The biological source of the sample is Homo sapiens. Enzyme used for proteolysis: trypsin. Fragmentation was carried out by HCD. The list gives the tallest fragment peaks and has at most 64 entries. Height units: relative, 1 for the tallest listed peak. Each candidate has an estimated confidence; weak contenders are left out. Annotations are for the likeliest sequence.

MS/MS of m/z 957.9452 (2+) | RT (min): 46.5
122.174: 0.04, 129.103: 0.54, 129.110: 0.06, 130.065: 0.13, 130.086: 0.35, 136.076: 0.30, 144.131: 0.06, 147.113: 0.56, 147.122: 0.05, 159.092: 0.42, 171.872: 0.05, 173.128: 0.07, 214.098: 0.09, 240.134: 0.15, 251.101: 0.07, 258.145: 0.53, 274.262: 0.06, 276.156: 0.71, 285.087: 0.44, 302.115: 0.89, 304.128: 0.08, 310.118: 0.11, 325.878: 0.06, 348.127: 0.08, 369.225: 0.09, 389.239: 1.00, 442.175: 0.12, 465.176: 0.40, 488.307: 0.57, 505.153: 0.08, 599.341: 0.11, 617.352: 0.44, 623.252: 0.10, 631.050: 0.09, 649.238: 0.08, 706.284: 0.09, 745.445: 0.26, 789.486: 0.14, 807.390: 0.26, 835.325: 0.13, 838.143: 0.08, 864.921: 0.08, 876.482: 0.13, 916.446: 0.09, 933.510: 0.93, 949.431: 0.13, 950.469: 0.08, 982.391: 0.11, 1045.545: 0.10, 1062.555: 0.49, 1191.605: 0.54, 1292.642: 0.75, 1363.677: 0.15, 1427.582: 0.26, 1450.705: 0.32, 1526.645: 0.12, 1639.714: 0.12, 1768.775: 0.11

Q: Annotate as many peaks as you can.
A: y(1)+ (147.113) | y(2)+ (276.156) | y(3)+ (389.239) | y(4)+ (488.307) | y(5)+ (617.352) | y(6)+ (745.445) | y(7)+ (876.482) | y(8)+ (933.510) | y(9)+ (1062.555) | y(10)+ (1191.605) | y(11)+ (1292.642) | y(12)+ (1363.677) | y(13)+ (1450.705) | y(14)++ (807.390) | b(2)+ (302.115) | b(3)+ (465.176) | b(5)+ (623.252) | b(8)+ (982.391) | b(12)+ (1427.582) | b(13)+ (1526.645) | b(14)+ (1639.714) | b(15)+ (1768.775) | y(1)-H2O+ (129.103) | y(1)-NH3+ (130.086) | y(2)-H2O+ (258.145) | y(5)-H2O+ (599.341) | b(6)-H2O+ (706.284) | b(7)-H2O+ (835.325) | prec-NH3++ (949.431) | internal YS (251.101) | imm. Y (136.076) | imm. W (159.092)

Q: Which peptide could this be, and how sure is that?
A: WDYSATEEGMKEVLEK (confidence 0.99)

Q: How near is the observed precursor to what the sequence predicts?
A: The expected m/z is 957.9431, making the error +2.2 ppm.

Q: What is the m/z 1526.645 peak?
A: Peak at m/z 1526.645, assigned b(13)+: the first 13 residues (WDYSATEEGMKEV), charge 1+.

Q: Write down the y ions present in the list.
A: y1, y2, y3, y4, y5, y6, y7, y8, y9, y10, y11, y12, y13 and y14.